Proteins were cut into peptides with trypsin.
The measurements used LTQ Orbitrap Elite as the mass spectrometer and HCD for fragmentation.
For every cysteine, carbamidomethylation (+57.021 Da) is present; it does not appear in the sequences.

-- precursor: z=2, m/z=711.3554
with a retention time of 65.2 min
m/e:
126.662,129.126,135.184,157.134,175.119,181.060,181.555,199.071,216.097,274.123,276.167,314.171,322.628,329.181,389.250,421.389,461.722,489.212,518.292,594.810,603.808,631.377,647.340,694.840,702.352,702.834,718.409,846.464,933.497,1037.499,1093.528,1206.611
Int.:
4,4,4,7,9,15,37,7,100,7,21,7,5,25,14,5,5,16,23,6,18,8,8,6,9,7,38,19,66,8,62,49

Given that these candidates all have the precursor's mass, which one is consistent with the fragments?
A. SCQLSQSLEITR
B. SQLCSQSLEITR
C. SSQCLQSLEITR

B; SQLCSQSLEITR.

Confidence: 99%
Fragment ions: 175.12 y1 | 276.17 y2 | 389.25 y3 | 518.29 y4 | 631.38 y5 | 718.41 y6 | 846.46 y7 | 933.50 y8 | 1093.53 y9 | 1206.61 y10 | 603.81 y10^2+ | 216.10 b2 | 329.18 b3 | 489.21 b4 | 594.81 y10-H2O^2+ | 199.07 b2-NH3 | 702.35 parent-H2O^2+ | 274.12 internal LC